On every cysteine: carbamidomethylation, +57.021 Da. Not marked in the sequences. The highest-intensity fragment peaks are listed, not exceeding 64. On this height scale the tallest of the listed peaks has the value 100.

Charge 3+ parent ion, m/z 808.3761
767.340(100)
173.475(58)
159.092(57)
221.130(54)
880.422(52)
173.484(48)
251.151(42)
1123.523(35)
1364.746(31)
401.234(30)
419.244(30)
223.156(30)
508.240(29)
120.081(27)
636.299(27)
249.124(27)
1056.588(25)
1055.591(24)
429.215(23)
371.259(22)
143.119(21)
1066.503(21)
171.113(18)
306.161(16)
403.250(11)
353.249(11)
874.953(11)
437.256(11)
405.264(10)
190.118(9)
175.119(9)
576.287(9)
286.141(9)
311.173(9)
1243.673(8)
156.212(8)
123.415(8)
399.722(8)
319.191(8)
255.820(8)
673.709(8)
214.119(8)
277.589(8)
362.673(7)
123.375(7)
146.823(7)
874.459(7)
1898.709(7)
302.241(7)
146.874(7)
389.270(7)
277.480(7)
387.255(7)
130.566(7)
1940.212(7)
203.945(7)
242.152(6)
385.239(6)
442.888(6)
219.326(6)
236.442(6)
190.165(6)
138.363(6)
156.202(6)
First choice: GIASVGSAAVDNEEGWLMQAMMR
Match probability: 90%
Mods: none
Elemental formula: C101H163N29O34S3
Share of listed intensity explained: 35%
Bonds covered: 10 of 22
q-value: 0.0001
Protein: Formate dehydrogenase, alpha subunit, selenocysteine-containing (fdnG-2, Q728X0)
Location: 155-177
Taxon: Nitratidesulfovibrio vulgaris
Order not fixed by the main ion series: G1-I2, S4-E14, A20-M21
Identified fragments:
143.119 a2
159.092 W immonium
171.113 b2
175.119 y1
242.152 b3
286.141 int. AVD
306.161 y2
311.173 b4-18
508.240 y4
636.299 y5
767.340 y6
880.422 y7
1066.503 y8
1123.523 y9

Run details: Organism: Nitratidesulfovibrio vulgaris str. Hildenborough. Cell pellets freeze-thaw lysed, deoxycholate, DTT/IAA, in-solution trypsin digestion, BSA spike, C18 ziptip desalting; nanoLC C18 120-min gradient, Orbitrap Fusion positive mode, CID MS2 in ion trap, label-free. The sample was digested using trypsin. Fragmentation by HCD; spectra measured on Orbitrap Fusion.